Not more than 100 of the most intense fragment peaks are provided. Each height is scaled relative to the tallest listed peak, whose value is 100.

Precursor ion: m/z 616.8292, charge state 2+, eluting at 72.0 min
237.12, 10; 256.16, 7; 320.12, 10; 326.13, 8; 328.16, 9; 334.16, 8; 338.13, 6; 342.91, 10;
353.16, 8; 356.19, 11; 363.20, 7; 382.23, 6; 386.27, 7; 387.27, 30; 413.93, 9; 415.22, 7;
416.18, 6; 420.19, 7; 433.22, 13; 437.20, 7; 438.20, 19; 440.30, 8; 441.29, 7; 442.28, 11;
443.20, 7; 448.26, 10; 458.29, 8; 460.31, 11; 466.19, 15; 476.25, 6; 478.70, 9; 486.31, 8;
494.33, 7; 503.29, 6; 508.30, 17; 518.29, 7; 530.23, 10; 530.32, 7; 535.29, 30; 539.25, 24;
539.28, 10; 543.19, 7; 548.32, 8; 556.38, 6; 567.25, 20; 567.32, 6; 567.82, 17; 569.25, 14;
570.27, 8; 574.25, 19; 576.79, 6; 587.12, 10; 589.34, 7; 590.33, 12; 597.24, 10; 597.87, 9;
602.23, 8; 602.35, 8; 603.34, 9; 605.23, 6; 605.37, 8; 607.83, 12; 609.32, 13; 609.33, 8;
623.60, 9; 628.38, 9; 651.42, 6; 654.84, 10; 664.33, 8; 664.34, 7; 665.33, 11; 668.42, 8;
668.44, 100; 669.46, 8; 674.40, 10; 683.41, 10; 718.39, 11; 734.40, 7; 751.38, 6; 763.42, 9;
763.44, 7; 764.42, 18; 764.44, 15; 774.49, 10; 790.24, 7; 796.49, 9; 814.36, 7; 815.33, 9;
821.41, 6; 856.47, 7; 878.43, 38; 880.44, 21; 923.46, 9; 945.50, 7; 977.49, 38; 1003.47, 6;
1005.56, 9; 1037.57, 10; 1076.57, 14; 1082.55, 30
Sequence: GVVVDVESMGLK
Est. probability: 90%
Modifications: none
Chemical formula: C53H93N13O18S
Explained intensity: 13%
Residues the ladder does not order: G1-V2, D5-V6, M9-K12
Peak annotations:
- 256.16: b3
- 448.26: y4
- 535.29: y5
- 607.83: prec-H2O^2+
- 664.33: y6
- 878.43: y8
- 977.49: y9
- 1076.57: y10

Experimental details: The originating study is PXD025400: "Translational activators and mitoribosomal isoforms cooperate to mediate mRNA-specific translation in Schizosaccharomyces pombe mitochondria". Organism(s): Schizosaccharomyces pombe 927. The sample: material: mitochondria; extract: anti-cMyc immunoprecipitate. Protease: trypsin. Spectra from timsTOF Pro.